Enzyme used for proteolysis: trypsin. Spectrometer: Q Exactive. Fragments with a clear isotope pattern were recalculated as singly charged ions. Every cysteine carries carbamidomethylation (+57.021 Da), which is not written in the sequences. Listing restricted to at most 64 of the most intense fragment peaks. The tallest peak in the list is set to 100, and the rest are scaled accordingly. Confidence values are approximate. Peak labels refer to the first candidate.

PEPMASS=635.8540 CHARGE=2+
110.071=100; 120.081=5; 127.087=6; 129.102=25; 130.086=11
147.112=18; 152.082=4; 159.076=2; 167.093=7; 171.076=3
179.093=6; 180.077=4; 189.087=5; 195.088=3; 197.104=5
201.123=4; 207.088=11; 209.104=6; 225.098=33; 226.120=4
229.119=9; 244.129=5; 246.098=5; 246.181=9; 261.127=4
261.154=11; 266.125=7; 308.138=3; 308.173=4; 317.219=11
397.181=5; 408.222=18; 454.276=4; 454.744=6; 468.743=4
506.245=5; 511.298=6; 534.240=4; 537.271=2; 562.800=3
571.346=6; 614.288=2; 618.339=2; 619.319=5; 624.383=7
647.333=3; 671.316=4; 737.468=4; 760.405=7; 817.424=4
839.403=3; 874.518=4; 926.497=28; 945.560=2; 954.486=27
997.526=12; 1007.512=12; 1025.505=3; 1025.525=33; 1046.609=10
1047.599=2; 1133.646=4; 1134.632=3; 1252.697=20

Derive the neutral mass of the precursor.
Evaluating 2 × (m/z − 1.00728) gives 1269.693 Da.

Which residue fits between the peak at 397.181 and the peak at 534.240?
The residue mass of histidine (H) is 137.059, which matches the gap of 137.059.

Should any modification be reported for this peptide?
No, none to report.

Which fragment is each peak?
147.11: y1
246.18: y2
317.22: y3
454.28: y4
511.30: y5
624.38: y6
737.47: y7
874.52: y8
945.56: y9
1046.61: y10
1133.65: y11
225.10: b2
397.18: b4
534.24: b5
760.41: b7
817.42: b8
954.49: b9
1025.53: b10
562.80: b11++
129.10: y1-H2O
130.09: y1-NH3
207.09: b2-H2O
308.14: b3-H2O
468.74: b9-H2O++
1007.51: b10-H2O
197.10: a2
506.25: a5
926.50: a9
997.53: a10
167.09: internal GH-CO
171.08: internal ST-H2O
189.09: internal ST
195.09: internal GH
209.10: internal AH
266.13: internal GHA
308.17: internal LGH
110.07: H immonium

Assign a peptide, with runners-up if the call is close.
HSTAHLLGHAVK [99%]

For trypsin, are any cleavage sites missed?
Missed sites: 0.

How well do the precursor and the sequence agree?
From the calculated m/z, 635.8544, an error of -0.6 ppm follows.